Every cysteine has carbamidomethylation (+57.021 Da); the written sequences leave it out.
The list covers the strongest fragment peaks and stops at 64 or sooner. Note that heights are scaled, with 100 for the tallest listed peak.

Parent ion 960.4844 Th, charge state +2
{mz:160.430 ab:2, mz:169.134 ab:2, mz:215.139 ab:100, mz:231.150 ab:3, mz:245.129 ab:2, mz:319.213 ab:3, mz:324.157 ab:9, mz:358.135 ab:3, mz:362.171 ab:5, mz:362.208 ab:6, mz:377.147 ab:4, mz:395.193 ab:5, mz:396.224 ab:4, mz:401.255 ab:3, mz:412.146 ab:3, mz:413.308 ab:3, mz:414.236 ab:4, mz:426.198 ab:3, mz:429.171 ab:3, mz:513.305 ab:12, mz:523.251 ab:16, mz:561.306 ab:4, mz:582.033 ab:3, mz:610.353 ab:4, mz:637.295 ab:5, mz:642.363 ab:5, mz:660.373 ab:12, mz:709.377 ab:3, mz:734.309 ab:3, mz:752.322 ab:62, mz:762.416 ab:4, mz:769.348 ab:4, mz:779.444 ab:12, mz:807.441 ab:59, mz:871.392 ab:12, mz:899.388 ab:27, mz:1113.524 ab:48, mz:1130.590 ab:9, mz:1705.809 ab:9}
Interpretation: KAVDVFFPPEAQNDFPV (90%)
Calculated mass: 1918.9465 Da
Matched intensity: 68%
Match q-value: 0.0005
Precursor neutral mass: 1918.954 Da
Fragment matches: 215.14 y2; 807.44 b7; 1113.52 y10; 523.25 internal PPEAQ; 660.37 b6; 513.31 b5; 779.44 a7; 324.16 internal PPE; 1130.59 b10; 362.21 y3; 395.19 internal PPEA; 362.17 internal DVF; 642.36 b6-H2O; 637.30 internal PPEAQN; 414.24 b4; 377.15 internal NDF; 396.22 b4-H2O; 429.17 internal AQND; 358.14 internal QND; 426.20 internal PEAQ; 245.13 internal FP

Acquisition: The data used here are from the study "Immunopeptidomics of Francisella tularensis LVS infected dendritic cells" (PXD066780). Note that the peptides were measured with no protease digestion. The instrument used was Q Exactive.